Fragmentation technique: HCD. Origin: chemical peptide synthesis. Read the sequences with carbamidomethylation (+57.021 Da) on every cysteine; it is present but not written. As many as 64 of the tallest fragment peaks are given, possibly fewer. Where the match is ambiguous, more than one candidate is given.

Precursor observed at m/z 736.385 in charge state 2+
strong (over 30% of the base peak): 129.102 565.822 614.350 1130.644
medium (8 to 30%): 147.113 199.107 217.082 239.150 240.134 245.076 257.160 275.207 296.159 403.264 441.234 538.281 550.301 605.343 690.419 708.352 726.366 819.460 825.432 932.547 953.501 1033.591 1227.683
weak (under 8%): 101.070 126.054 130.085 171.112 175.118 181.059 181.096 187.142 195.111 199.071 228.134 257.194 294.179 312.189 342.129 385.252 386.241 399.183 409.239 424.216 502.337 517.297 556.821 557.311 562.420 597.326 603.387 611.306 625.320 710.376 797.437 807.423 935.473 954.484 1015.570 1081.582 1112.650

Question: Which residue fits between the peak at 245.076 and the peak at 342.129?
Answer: Taking the difference yields 97.053, in agreement with proline (P), residue mass 97.053.

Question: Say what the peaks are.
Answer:
  147.11 y1+
  275.21 y2+
  403.26 y3+
  502.34 y4+
  603.39 y5+
  690.42 y6+
  819.46 y7+
  932.55 y8+
  1033.59 y9+
  517.30 y9++
  1130.64 y10+
  565.82 y10++
  1227.68 y11+
  614.35 y11++
  245.08 b2+
  342.13 b3+
  129.10 y1-H2O+
  130.09 y1-NH3+
  386.24 y3-NH3+
  1015.57 y9-H2O+
  1112.65 y10-H2O+
  556.82 y10-H2O++
  557.31 y10-NH3++
  605.34 y11-H2O++
  217.08 a2+
  171.11 int. PT-CO
  181.10 int. PT-H2O
  195.11 int. PP
  199.11 int. PT
  228.13 int. VQ
  257.16 int. QK
  294.18 int. PTL-H2O
  296.16 int. PPT
  312.19 int. PTL
  441.23 int. PTLE
  625.32 int. PPTLES
  101.07 Imm-Q

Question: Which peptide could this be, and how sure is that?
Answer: DEPPTLESTVQKK - very strong, 99%

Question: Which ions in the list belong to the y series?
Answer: y1, y2, y3, y4, y5, y6, y7, y8, y9, y10 and y11.

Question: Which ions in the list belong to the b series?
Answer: b2 and b3.